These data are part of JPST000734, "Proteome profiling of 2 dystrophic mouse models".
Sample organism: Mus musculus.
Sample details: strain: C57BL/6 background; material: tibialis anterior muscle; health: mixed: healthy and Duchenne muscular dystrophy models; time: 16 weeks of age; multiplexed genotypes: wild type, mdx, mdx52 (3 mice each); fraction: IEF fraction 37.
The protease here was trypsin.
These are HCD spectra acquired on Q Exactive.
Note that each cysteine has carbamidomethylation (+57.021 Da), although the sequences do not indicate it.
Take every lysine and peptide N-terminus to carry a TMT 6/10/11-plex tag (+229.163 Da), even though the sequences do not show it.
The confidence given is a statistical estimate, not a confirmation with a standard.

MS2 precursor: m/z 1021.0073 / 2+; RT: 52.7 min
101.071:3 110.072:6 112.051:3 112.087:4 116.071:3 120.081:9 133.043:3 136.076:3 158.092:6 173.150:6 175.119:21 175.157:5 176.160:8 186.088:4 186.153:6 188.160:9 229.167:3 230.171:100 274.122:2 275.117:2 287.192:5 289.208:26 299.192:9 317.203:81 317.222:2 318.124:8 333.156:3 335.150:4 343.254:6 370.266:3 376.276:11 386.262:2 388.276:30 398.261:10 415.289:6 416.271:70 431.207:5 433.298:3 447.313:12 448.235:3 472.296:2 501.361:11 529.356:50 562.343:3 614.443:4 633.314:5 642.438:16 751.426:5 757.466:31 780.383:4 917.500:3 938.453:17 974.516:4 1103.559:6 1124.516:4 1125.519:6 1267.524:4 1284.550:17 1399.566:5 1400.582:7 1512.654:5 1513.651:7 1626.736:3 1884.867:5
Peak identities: 175.119 [y1], 335.150 [y2], 448.235 [y3], 633.314 [y5], 780.383 [y6], 938.453 [y8], 1124.516 [y10], 1284.550 [y11], 1399.566 [y12], 1512.654 [y13], 317.203 [b1], 416.271 [b2], 529.356 [b3], 642.438 [b4], 757.466 [b5], 917.500 [b6], 974.516 [b7], 1103.559 [b8], 158.092 [y1-NH3], 318.124 [y2-NH3], 431.207 [y3-NH3], 1267.524 [y11-NH3], 398.261 [b2-H2O], 289.208 [a1], 388.276 [a2], 501.361 [a3], 614.443 [a4], 186.088 [internal-GQ], 274.122 [internal-LC], 333.156 [internal-FGQ], 101.071 [Q immonium], 112.087 [R-NH3 immonium], 120.081 [F immonium], 133.043 [C(cam) immonium], 230.171 [tag ion], 1513.651 [y13 isotope]
Proposed sequence: SVLLDCGEGTFGQLCR
Confidence: firm, 99%
Modified residues: only the fixed ones | Calculated monoisotopic mass: 2039.9971 Da | Mass error: +1.4 ppm | Source protein: Zinc phosphodiesterase ELAC protein 2 (Elac2, Q80Y81) | Species: Mus musculus | Stretches of unproven order: G9-T10, G12-Q13